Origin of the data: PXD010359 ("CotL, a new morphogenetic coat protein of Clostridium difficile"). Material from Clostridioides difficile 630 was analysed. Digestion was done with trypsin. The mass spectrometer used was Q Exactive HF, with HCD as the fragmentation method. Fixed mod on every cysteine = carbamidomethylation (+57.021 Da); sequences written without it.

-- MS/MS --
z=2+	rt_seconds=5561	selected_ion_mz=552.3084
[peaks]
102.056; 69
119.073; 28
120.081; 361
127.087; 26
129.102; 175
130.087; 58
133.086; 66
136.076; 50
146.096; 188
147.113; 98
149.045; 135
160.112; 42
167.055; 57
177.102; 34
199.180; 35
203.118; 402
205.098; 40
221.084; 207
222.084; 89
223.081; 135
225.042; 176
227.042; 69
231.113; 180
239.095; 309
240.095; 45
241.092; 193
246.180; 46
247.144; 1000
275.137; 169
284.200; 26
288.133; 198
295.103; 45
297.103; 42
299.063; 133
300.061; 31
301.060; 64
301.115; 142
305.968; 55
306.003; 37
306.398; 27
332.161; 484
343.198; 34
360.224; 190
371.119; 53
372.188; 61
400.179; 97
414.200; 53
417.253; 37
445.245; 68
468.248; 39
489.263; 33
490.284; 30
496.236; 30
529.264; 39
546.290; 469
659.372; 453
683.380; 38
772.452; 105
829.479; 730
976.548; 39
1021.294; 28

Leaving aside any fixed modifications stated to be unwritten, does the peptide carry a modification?
Yes, the following: an acetaldehyde adduct on the N-terminus.

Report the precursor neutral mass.
1102.602 Da, obtained as 2 × (m/z − 1.00728).

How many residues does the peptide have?
Length: 10 residues.

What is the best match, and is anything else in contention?
[Delta:H(2)C(2)]-TFGLIGENVK (85%)

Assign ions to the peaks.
{"y1+ +K": 147.113, "y2+ +V": 246.180, "y3+ +N": 360.224, "y4+ +E": 489.263, "y5+ +G": 546.290, "y6+ +I": 659.372, "y7+ +L": 772.452, "y8+ +G": 829.479, "y9+ +F": 976.548, "b2+ +[Delta:H(2)C(2)]-TF": 275.137, "b3+ +G": 332.161, "b4+ +L": 445.245, "y1-H2O+": 129.102, "y1-NH3+": 130.087, "y3-NH3+": 343.198, "y5-NH3+": 529.264, "a2+": 247.144, "a4+": 417.253, "int FG-CO": 177.102, "int FG": 205.098, "int GEN": 301.115, "int IGEN": 414.200, "E immonium": 102.056, "F immonium": 120.081}

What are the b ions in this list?
b2, b3 and b4.